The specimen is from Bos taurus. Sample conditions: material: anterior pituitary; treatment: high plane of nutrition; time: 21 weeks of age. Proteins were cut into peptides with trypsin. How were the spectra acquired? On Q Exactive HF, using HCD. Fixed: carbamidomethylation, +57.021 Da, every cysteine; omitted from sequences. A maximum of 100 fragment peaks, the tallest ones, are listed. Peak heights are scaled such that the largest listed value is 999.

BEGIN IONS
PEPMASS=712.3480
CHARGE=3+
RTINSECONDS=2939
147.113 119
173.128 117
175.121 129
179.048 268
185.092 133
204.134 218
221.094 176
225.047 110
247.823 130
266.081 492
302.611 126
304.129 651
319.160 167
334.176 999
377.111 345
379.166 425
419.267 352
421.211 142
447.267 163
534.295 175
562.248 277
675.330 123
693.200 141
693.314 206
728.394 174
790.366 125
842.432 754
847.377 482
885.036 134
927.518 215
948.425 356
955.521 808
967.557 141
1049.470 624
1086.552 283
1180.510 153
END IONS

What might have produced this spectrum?
1) VREITENLMTTGDLDQDGK (firm, 99%)

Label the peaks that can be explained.
  147.113 y1
  204.134 y2
  319.160 y3
  562.248 y5
  675.330 y6
  728.394 b6
  790.366 y7
  842.432 b7
  847.377 y8
  927.518 a8
  948.425 y9
  955.521 b8
  1049.470 y10
  1086.552 b9
  1180.510 y11

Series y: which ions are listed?
y1, y2, y3, y5, y6, y7, y8, y9, y10 and y11.

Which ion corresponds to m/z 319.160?
It is y3 at m/z 319.160: the last 3 residues (DGK), charge 1+.

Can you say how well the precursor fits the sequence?
The calculated m/z is 712.3477, so the error is +0.4 ppm.

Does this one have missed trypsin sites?
The sequence shows 1: after R2.